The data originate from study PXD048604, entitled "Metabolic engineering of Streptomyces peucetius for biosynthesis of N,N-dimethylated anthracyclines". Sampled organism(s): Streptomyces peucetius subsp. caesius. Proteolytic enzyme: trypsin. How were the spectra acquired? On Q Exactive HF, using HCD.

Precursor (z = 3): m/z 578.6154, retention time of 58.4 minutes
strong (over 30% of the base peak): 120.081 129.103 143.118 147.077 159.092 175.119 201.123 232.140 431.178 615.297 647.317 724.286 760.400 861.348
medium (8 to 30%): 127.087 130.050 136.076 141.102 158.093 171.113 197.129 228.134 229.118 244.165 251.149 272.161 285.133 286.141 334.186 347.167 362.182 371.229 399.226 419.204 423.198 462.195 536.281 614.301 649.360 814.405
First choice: [Gln->pyro-Glu]-QIHGIDLLHFDDDGR (secure)
Modified residues: cyclisation to pyroglutamate on the N-terminus
Molecular formula: C76H112N22O25
Precursor error: +4.3 ppm
Explained intensity: 66%
Neutral mass: 1732.824 Da
Residues whose order the peaks leave open: Q1-H3, I5-D6, F10-D11
Annotation: 120.081 is immonium F, 143.118 is int GI-CO, 158.093 is y1-NH3, 171.113 is int GI, 175.119 is y1, 197.129 is a2, 201.123 is int ID-CO, 229.118 is int ID, 232.140 is y2, 251.149 is int IH, 285.133 is int HF, 286.141 is int GID, 334.186 is a3, 347.167 is y3, 362.182 is b3, 399.226 is int GIDL, 419.204 is b4, 423.198 is int HGID, 431.178 is y7++, 462.195 is y4, 647.317 is b6, 724.286 is y6, 760.400 is b7, 861.348 is y7